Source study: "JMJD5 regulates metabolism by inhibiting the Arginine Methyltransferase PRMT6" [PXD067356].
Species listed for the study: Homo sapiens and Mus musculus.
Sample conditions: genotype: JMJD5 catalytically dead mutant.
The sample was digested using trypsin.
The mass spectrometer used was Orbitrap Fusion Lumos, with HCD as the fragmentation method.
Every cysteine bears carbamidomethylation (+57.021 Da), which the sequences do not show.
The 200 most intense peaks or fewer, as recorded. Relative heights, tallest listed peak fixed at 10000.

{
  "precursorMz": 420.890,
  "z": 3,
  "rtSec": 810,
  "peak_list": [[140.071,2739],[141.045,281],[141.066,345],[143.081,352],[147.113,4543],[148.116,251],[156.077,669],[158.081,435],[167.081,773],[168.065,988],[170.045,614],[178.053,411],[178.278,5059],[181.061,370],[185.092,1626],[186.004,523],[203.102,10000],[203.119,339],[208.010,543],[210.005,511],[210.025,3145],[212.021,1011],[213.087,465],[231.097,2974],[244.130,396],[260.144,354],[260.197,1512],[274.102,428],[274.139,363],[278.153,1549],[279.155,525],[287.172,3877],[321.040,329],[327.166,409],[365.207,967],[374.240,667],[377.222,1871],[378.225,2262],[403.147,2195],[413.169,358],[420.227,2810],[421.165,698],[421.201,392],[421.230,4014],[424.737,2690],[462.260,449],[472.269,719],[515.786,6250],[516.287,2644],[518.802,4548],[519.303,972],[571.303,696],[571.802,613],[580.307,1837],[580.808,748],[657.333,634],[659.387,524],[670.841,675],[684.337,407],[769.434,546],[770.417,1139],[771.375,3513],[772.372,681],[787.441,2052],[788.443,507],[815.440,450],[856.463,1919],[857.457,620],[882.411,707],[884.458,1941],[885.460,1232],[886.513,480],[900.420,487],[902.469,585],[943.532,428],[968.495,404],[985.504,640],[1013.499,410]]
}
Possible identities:
1. TESGVQRENLK	0.99
Chemical formula: C51H89N17O20
Bonds covered: 9 of 10
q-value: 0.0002
Fragment assignments: y1 at 147.113 | y1 iso1 at 148.116 | a2 at 203.102 | b2-H2O at 213.087 | b2 at 231.097 | int(SGV) at 244.130 | y2 at 260.197 | int(ESG) at 274.102 | y3 at 374.240 | y8++ at 472.269 | y9++ at 515.786 | y9++ iso1 at 516.287 | y10-H2O++ at 571.303 | y10-H2O++ iso1 at 571.802 | y10++ at 580.307 | y10++ iso1 at 580.808 | y5 at 659.387 | y6-H2O at 769.434 | y6-NH3 at 770.417 | y6 at 787.441 | y6 iso1 at 788.443 | y7 at 886.513 | y8 at 943.532